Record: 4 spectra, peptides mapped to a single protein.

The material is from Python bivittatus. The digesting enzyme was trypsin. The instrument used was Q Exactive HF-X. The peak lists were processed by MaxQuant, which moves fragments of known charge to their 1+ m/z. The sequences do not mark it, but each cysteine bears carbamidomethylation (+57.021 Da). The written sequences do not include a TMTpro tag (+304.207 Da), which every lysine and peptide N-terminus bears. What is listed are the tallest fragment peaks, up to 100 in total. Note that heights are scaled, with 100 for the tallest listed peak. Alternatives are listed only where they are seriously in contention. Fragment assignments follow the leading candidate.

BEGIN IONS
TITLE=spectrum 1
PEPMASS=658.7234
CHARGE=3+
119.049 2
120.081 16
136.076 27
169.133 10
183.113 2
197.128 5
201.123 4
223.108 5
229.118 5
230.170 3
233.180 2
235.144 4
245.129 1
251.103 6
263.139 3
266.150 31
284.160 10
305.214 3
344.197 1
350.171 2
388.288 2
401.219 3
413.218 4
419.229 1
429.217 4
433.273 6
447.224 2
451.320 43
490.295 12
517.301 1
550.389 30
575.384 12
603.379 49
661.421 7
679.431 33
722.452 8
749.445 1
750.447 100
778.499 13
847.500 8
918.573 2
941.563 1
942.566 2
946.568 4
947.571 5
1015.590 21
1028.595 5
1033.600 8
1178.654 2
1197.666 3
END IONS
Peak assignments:
120.081	imm F
136.076	imm Y
169.133	internal PV-CO
197.128	internal PV
201.123	internal VE-CO
223.108	internal SY-CO
229.118	internal VE
235.144	internal YV-CO
245.129	internal FP
251.103	internal SY
263.139	internal YV
266.150	internal PVS-H2O
284.160	internal PVS
305.214	intact tag
344.197	internal FPV
350.171	internal VSY
433.273	b1
447.224	internal PVSY
451.320	y1
490.295	b2
550.389	y2
575.384	a3
603.379	b3
661.421	y3-H2O
679.431	y3
722.452	a4
750.447	b4
778.499	y4
847.500	b5
918.573	a6
941.563	y5
942.566	y5 isotope
946.568	b6
1015.590	b7-H2O
1028.595	y6
1033.600	b7
1178.654	b8-H2O
ID: QGIFPVSYVEVK, 99%

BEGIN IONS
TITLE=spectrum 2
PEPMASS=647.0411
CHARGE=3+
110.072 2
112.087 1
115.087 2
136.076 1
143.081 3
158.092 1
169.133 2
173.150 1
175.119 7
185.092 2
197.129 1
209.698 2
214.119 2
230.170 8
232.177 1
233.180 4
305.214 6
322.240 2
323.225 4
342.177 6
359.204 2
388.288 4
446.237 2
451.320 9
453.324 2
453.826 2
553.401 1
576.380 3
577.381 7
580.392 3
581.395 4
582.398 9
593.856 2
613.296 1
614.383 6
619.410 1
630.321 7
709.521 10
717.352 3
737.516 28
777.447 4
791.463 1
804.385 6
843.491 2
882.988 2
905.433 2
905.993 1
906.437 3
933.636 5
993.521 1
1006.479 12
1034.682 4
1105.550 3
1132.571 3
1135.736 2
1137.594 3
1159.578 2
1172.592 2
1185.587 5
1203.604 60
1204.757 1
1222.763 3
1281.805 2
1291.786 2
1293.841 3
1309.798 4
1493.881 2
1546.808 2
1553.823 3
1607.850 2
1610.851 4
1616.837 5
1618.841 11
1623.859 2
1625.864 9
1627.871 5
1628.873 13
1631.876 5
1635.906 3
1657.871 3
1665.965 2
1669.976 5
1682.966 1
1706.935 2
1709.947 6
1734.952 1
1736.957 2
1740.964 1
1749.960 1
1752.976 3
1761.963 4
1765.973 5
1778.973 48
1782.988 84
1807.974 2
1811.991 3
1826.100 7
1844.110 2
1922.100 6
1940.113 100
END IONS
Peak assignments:
112.087	imm R-NH3
158.092	y1-NH3
175.119	y1
305.214	intact tag
342.177	y3-NH3
359.204	y3
446.237	y4
613.296	y6-NH3
630.321	y6
709.521	a1
717.352	y7
737.516	b1
804.385	y8
905.433	y9
933.636	b3
1006.479	y10
1034.682	b4
1105.550	y11
1135.736	b5
1204.757	b6-H2O
1222.763	b6
1281.805	a7
1291.786	b7-H2O
1309.798	b7
1493.881	b9
ID: KPVTTSSPSSPSR, 99%

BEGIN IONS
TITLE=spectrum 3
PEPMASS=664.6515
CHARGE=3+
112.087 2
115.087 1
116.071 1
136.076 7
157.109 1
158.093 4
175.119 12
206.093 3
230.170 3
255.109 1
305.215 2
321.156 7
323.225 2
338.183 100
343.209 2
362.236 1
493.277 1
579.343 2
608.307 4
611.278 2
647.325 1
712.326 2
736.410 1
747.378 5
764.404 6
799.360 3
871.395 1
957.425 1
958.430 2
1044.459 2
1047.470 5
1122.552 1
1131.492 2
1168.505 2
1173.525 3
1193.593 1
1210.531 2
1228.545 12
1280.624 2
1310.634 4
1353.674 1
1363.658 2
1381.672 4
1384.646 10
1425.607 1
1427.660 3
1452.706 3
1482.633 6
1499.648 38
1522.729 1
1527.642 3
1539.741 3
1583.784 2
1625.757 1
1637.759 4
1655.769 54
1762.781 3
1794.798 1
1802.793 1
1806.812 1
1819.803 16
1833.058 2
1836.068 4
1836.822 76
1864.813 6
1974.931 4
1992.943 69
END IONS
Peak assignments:
112.087	imm R-NH3
136.076	imm Y
157.109	y1-H2O
158.093	y1-NH3
175.119	y1
305.215	intact tag
321.156	y2-NH3
338.183	y2
362.236	b1
493.277	b2
608.307	b3
611.278	y5
712.326	y6
736.410	a4
747.378	b4-NH3
764.404	b4
799.360	y7
957.425	y9
1044.459	y10
1122.552	b8
1131.492	y11
1193.593	b9
1210.531	y12-H2O
1228.545	y12
1280.624	b10
1353.674	a11
1363.658	b11-H2O
1381.672	b11
1384.646	y13
1452.706	b12
1539.741	b13
ID: GMDRPSSSASTASDYR, 99%

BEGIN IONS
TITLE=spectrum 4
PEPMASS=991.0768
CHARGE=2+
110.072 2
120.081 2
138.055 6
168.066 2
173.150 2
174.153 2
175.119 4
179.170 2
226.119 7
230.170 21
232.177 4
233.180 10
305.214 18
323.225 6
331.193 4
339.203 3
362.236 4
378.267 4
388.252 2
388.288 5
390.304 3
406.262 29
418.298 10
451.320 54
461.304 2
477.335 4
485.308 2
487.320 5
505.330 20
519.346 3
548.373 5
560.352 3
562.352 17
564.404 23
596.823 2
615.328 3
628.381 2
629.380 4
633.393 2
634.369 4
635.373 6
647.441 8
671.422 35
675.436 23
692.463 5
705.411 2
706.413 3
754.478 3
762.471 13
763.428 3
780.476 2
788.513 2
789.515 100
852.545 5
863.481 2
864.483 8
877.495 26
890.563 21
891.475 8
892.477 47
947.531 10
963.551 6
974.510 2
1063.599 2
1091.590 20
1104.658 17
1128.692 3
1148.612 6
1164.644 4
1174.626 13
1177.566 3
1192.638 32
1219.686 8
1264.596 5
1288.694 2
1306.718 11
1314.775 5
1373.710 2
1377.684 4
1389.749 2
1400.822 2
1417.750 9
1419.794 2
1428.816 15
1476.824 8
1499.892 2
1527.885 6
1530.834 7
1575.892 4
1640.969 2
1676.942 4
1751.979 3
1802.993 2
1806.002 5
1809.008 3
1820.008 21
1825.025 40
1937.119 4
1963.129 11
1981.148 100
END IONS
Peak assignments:
226.119	internal PQ
305.214	intact tag
339.203	internal PQI
378.267	a1
406.262	b1
451.320	y1
477.335	a2
487.320	b2-H2O
505.330	b2
562.352	b3
564.404	y2
647.441	a4
675.436	b4
692.463	y3
762.471	b5
789.515	y4
877.495	b6
890.563	y5
974.510	b7-H2O
1063.599	a8
1091.590	b8
1104.658	y7
1164.644	a9
1174.626	b9-H2O
1192.638	b9
1219.686	y8
1306.718	y9
1389.749	a11
1417.750	b11
1419.794	y10
1476.824	y11
1530.834	b12
1575.892	y12
1981.148	prec
ID: TVGLSDDVTPQIK, 99%

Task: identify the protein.
Sorbin and SH3 domain-containing protein 2 isoform X1 (SORBS2, A0A9F5MUI1).

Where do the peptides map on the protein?
GMDRPSSSASTASDYR (600-615), KPVTTSSPSSPSR (654-666), QGIFPVSYVEVK (820-831), TVGLSDDVTPQIK (941-953).

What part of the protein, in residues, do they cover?
54 of 1261 residues (4%).